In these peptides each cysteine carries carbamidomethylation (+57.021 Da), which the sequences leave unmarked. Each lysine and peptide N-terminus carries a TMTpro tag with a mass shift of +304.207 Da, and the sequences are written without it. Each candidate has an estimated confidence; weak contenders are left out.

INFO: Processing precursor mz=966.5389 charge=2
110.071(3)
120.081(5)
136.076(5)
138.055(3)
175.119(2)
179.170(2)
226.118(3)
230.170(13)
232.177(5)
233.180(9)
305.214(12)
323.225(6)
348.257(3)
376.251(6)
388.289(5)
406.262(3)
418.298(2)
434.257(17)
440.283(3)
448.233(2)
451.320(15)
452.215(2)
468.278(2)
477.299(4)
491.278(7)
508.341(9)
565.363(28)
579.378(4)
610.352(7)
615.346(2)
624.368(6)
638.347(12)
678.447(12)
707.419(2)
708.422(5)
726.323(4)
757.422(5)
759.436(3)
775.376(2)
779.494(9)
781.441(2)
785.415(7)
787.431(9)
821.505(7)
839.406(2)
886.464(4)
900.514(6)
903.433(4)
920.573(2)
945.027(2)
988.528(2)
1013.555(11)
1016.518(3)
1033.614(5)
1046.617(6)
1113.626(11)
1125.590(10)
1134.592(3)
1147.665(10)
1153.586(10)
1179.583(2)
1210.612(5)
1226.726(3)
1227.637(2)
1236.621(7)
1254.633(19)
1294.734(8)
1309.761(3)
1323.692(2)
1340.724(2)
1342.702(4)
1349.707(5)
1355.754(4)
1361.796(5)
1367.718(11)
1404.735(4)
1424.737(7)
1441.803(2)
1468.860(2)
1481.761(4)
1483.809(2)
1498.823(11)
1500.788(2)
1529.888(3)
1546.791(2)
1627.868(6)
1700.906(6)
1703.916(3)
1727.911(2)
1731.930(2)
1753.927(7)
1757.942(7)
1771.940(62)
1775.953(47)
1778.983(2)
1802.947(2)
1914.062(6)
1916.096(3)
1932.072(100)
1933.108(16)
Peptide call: EGFFTN[Ammonia-loss]GLTLGGK [0.70] / another sequence or form [0.30]
Fragment matches: 120.081 is Imm-F, 305.214 is intact tag, 406.262 is a1, 434.257 is b1, 451.320 is y1, 491.278 is b2, 508.341 is y2, 565.363 is y3, 610.352 is a3, 638.347 is b3, 678.447 is y4, 757.422 is a4, 779.494 is y5, 785.415 is b4, 886.464 is b5, 1046.617 is y8, 1125.590 is a8, 1147.665 is y9, 1153.586 is b8, 1236.621 is b9-18, 1254.633 is b9, 1294.734 is y10, 1349.707 is b10-18, 1367.718 is b10, 1424.737 is b11, 1441.803 is y11, 1481.761 is b12, 1498.823 is y12, 1932.072 is prec

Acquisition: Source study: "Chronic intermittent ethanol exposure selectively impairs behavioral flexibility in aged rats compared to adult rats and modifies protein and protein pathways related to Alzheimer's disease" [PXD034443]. The sample analysed here came from Rattus norvegicus. Sample details: material: hippocampus; time: aged (70 weeks old at start); tmt mix: ethanol gavage and water gavage rats; fraction: 16. Enzyme used for proteolysis: trypsin. Data acquired on Q Exactive HF.